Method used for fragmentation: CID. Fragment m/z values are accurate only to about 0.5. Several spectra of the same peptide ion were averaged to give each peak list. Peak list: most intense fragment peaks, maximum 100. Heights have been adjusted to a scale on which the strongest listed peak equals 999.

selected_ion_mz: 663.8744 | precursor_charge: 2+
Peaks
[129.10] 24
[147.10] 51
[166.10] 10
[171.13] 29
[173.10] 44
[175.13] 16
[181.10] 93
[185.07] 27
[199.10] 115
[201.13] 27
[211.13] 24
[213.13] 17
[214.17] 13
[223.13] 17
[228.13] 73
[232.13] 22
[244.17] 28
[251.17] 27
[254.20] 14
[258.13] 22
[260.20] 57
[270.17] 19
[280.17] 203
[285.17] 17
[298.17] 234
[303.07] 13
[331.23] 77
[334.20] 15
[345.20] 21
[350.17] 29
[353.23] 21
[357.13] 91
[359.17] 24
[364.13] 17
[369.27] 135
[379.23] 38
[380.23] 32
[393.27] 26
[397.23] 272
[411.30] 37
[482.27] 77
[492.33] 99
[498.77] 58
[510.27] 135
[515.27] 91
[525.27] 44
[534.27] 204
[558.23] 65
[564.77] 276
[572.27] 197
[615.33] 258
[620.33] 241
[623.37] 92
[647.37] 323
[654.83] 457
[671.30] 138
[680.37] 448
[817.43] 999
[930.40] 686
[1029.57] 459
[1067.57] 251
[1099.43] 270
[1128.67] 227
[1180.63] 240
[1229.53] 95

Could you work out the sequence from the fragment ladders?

A precursor at m/z 663.8744 with charge 2+ means a neutral mass of 1325.734 Da.

y ladder (C-terminus first), start = water + proton (19.018):
y1 147.10: +128.08 = K/Q
y2 260.20: +113.10 = L/I
y3 331.23: +71.03 = A
y5 623.37: +292.14 = a gap that may be E + Y (this step gives no order)
y6 680.37: +57.00 = G
y7 817.43: +137.06 = H
y8 930.40: +112.97 = L/I
y9 1029.57: +99.17 = V
y10 1128.67: +99.10 = V
y11 1229.53: +100.86 = T
MH+ - last y ion: 97.21 = P

b series, read from the N-terminus, beginning at a proton (1.007):
b2 199.10: +198.09 = a gap that may be P + T, or V + V (this step gives no order)
b3 298.17: +99.07 = V
b4 397.23: +99.06 = V
b5 510.27: +113.04 = L/I
b6 647.37: +137.10 = H
b 1067.57: +420.20 = an unread stretch
b 1180.63: +113.06 = L/I
Last b ion to MH+ minus water: 128.10 = K/Q

What the steps support is PTVVLHG[gap 292.14]AL(K/Q); they leave the rest open. Read L as L or I.

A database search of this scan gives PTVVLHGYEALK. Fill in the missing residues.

292.14: YE, 292.106 by calculation
The peptide's calculated mass is 1325.734 Da.

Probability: 99%
Peaks accounted for:
129.10 → y1-18
147.10 → y1
171.13 → a2
181.10 → b2-18
199.10 → b2
260.20 → y2
270.17 → a3
280.17 → b3-18
298.17 → b3
331.23 → y3
369.27 → a4
379.23 → b4-18
397.23 → b4
482.27 → a5
492.33 → b5-18
498.77 → b9^2+
510.27 → b5
515.27 → y9^2+
534.27 → b10^2+
564.77 → y10^2+
615.33 → y11^2+
623.37 → y5
647.37 → b6
654.83 → precursor-18^2+
680.37 → y6
817.43 → y7
930.40 → y8
1029.57 → y9
1067.57 → b10
1128.67 → y10
1180.63 → b11
1229.53 → y11